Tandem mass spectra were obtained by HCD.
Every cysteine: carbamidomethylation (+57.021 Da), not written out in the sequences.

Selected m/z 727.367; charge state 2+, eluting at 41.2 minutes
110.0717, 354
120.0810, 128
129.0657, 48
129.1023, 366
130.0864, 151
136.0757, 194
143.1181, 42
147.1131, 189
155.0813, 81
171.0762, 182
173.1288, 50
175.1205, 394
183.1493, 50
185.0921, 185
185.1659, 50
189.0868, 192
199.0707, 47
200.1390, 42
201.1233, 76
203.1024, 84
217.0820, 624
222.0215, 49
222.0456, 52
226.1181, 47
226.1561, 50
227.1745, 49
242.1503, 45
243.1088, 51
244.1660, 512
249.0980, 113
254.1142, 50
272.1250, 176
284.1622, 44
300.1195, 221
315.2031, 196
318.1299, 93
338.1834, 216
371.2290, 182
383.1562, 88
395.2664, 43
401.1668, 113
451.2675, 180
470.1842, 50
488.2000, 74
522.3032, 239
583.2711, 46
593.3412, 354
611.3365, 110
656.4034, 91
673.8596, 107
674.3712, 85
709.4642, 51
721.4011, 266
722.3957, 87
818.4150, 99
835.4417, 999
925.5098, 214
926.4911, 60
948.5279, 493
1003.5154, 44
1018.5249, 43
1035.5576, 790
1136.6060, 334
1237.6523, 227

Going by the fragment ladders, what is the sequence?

Precursor: m/z 727.367; charge: 2+; neutral mass: 1452.719 Da.

y ladder from the C-terminus, baseline water + proton = 19.018:
y1 175.1205: +156.1027 = R
y2 338.1834: +163.0629 = Y
y3 451.2675: +113.0841 = L/I
y4 522.3032: +71.0357 = A
y5 593.3412: +71.0380 = A
y6 721.4011: +128.0599 = Q
y7 835.4417: +114.0406 = N
y8 948.5279: +113.0862 = L/I
y9 1035.5576: +87.0297 = S
y10 1136.6060: +101.0484 = T
y11 1237.6523: +101.0463 = T
Mass difference, last y ion to MH+: 216.07 = a gap that could be D + T, or E + S

The b-ion series, read from the N-terminus, with a start of 1.007 (one proton):
b2 217.0820: +216.0747 = a gap that could be D + T, or E + S
b3 318.1299: +101.0479 = T

From these steps alone: [gap 216.0747]TTSLNQAALYR. Each L may be isoleucine.

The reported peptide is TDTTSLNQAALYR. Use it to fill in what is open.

TD accounts for the 216.0747 gap (calc. 216.075).
Calculated mass 1452.721 Da; observed 1452.719 Da.

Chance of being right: 0.99
Matched peaks:
m/z 136.0757: imm. Y
m/z 173.1288: internal SL-CO
m/z 175.1205: y1
m/z 185.0921: internal TT-H2O
m/z 189.0868: a2
m/z 199.0707: b2-H2O
m/z 201.1233: internal SL
m/z 203.1024: internal TT
m/z 217.0820: b2
m/z 243.1088: internal NQ
m/z 300.1195: b3-H2O
m/z 318.1299: b3
m/z 338.1834: y2
m/z 401.1668: b4-H2O
m/z 451.2675: y3
m/z 488.2000: b5-H2O
m/z 522.3032: y4
m/z 593.3412: y5
m/z 721.4011: y6
m/z 818.4150: y7-NH3
m/z 835.4417: y7
m/z 948.5279: y8
m/z 1018.5249: y9-NH3
m/z 1035.5576: y9
m/z 1136.6060: y10
m/z 1237.6523: y11